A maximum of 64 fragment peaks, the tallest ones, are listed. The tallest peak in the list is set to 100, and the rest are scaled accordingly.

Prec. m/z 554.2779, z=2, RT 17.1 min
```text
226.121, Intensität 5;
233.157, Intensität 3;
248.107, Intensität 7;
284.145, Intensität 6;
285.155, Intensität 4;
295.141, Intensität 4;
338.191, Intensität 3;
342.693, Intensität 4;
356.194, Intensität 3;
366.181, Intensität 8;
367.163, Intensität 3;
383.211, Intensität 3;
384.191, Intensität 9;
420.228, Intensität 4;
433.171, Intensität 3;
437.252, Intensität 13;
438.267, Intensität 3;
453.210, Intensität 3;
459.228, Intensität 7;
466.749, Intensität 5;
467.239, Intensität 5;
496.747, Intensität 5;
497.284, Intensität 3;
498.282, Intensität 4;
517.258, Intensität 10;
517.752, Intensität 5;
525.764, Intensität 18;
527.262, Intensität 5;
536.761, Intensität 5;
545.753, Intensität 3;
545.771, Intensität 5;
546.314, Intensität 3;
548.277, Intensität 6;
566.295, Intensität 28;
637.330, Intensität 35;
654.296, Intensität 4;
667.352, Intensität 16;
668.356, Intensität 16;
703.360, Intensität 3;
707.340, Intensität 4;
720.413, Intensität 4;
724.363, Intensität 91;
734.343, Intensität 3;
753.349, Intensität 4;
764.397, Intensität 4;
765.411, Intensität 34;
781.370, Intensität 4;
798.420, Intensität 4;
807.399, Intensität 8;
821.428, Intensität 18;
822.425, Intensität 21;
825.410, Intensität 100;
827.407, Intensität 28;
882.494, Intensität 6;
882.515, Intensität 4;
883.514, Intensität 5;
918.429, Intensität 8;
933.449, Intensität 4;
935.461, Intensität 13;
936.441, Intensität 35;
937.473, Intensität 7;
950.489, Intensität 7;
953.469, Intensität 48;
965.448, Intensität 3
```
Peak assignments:
* 356.194 = a4+
* 366.181 = b4-H2O+
* 367.163 = b4-NH3+
* 384.191 = b4+
* 420.228 = y3-NH3+
* 437.252 = y3+
* 453.210 = b5-H2O+
* 525.764 = y9++
* 566.295 = y4+
* 637.330 = y5+
* 707.340 = y6-NH3+
* 724.363 = y6+
* 807.399 = y7-H2O+
* 825.410 = y7+
* 935.461 = y8-H2O+
* 936.441 = y8-NH3+
* 953.469 = y8+
Shortlist:
* GPQTSAEVYR | confident
Modified residues: none; Calculated monoisotopic mass: 1106.5356 Da; Bond coverage: 7 of 9; Protein match: Glycerol-3-phosphate dehydrogenase 1-like protein (GPD1L, Q8N335); Position in protein: 301-310; Taxon: Homo sapiens; Residues whose order the peaks leave open: V8-R10

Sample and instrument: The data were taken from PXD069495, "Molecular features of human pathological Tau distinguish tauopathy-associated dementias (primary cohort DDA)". The material is from Homo sapiens. Experimental condition: material: cerebral cortex; clinical group: Alzheimer disease; extract: sarkosyl-insoluble fraction. The peptides come from proteins digested with trypsin. Data were collected on timsTOF Pro.